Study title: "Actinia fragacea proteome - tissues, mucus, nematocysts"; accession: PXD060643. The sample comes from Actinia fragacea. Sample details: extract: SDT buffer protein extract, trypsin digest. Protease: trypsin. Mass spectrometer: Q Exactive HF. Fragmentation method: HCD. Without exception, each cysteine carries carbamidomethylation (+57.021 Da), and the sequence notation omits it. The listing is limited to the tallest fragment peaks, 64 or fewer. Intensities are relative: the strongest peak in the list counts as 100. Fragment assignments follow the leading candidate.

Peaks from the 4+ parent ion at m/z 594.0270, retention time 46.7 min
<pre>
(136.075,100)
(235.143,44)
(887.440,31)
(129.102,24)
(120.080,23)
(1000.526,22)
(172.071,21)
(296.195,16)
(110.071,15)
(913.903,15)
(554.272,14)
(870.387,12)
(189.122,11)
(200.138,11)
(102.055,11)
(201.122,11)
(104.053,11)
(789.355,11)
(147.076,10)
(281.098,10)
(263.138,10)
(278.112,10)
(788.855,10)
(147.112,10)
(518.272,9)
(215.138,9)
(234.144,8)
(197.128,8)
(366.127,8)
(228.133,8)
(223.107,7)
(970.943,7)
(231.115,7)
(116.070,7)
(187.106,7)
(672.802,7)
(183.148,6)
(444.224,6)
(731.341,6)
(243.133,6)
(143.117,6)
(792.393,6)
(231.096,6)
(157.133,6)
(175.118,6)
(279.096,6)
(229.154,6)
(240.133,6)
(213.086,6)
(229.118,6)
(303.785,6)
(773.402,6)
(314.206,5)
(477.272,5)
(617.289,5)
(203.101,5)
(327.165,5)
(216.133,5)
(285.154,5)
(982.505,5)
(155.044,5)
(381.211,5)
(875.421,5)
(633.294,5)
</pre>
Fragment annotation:
147.112  y(1) +K
234.144  y(2) +S
381.211  y(3) +F
518.272  y(4) +H
633.294  y(5) +D
875.421  y(7) +LE
617.289  y(10)²⁺ +DKD
731.341  y(12)²⁺ +VE
788.855  y(13)²⁺ +D
870.387  y(14)²⁺ +Y
913.903  y(15)²⁺ +S
263.138  b(2) +YV
129.102  y(1)-H2O
216.133  y(2)-H2O
672.802  y(11)-H2O²⁺
235.143  a(2)
172.071  GN internal
200.138  NL-CO internal
201.122  LS internal
215.138  LE-CO internal
228.133  NL internal
229.118  VE internal
243.133  LE internal
279.096  YD internal
285.154  GNL internal
366.127  SYD internal
102.055  immonium E
110.071  immonium H
120.080  immonium F
136.075  immonium Y
789.355  y(13)²⁺ 13C
Interpretation: YVGNLSYDVEDKDLEDHFSK
Match confidence: 99%
Modifications: none
Mass error: -0.8 ppm
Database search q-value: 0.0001
Neutral mass: 2372.079 Da
Termini: one end was not made by the enzyme